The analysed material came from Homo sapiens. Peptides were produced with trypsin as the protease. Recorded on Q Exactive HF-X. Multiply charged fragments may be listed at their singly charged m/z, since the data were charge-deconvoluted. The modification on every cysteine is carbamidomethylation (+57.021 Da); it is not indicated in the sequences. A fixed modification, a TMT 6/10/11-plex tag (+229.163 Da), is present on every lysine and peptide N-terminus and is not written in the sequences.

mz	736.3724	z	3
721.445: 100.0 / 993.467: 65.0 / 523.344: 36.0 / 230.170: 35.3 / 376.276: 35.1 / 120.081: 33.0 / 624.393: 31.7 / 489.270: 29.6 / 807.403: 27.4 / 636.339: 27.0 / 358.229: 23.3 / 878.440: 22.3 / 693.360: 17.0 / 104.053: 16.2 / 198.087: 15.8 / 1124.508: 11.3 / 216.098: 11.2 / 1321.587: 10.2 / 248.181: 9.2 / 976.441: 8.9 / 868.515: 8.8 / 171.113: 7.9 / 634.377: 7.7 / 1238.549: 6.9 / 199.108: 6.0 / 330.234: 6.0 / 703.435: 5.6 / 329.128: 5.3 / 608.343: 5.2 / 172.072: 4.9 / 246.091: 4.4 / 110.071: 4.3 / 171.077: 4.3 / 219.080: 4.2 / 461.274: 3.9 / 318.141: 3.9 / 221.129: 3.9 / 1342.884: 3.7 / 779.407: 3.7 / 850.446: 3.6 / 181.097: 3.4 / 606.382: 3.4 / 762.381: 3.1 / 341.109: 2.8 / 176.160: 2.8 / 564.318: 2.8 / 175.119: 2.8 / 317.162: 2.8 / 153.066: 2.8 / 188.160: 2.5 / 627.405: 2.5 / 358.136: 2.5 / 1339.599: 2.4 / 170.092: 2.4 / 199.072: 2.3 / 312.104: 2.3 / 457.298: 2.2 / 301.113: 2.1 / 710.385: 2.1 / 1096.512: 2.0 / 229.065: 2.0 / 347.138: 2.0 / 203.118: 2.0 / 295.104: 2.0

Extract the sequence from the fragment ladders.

Precursor (3+) at m/z 736.3724: neutral mass 2206.095 Da.

y series | from C-terminus | start H2O + H+ (19.018):
y1 376.276: +357.258 = K(+229.16)
y2 523.344: +147.068 = F
y3 624.393: +101.049 = T
y4 721.445: +97.052 = P
y5 868.515: +147.070 = F
Remainder from the last y ion to MH+: 1338.59 = a stretch of undetermined residues

b series, read from the N-terminus, starting from a proton (1.007):
b1 358.229: +357.222 = Q with the terminal +229.16
b2 489.270: +131.041 = M
b3 636.339: +147.069 = F
b4 693.360: +57.021 = G
b5 807.403: +114.043 = N
b6 878.440: +71.037 = A
b7 993.467: +115.027 = D
b8 1124.508: +131.041 = M
b9 1238.549: +114.041 = N
b10 1339.599: +101.050 = T

The peptide assignment is QMFGNADMNTFPTFK, for which the calculated mass is 2206.096 Da.

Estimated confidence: secure, 99%
Annotated peaks:
721.445,y4
993.467,b7
523.344,y2
230.170,whole tag
376.276,y1
120.081,immonium F
624.393,y3
489.270,b2
807.403,b5
636.339,b3
358.229,b1
878.440,b6
693.360,b4
104.053,immonium M
198.087,int. NT-H2O
1124.508,b8
216.098,int. NT
1321.587,b10-H2O
976.441,b7-NH3
868.515,y5
171.113,int. PT-CO
1238.549,b9
199.108,int. PT
330.234,a1
703.435,y4-H2O
329.128,int. MNT-H2O
608.343,a3
172.072,int. GN
246.091,int. MN
461.274,a2
779.407,a5
850.446,a6
181.097,int. PT-H2O
606.382,y3-H2O
358.136,int. GNAD
1339.599,b10
301.113,int. NAD
1096.512,a8
347.138,int. MNT